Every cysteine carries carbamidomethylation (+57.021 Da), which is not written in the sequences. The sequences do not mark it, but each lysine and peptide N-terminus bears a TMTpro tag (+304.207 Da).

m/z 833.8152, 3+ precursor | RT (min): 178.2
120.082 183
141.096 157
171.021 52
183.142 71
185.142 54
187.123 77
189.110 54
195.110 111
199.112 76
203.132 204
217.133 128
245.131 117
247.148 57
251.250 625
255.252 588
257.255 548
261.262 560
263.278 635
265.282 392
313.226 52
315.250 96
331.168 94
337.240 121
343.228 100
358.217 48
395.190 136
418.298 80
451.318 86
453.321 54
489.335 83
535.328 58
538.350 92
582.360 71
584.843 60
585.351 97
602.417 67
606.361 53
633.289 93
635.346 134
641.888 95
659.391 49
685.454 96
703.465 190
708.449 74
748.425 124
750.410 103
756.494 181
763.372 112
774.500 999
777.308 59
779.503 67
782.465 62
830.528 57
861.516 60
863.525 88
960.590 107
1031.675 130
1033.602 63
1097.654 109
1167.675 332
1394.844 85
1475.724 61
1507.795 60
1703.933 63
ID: CAVLIVAAGVGEFEAGISK (60%)
Ions assigned:
imm F 120.082
y1 451.318
y2 538.350
b3 635.346
y4 708.449
b4 748.425
y5 779.503
b5 861.516
b6 960.590

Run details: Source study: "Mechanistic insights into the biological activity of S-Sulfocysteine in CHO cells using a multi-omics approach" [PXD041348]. Sampled organism(s): Cricetulus griseus. Recorded for this sample: run type: fraction series; strain: CHO-K1 GS; material: cells; extract: tryptic peptides, high pH reversed-phase fraction; fraction: fraction 4. Digested with trypsin. The peptides were measured on timsTOF Pro.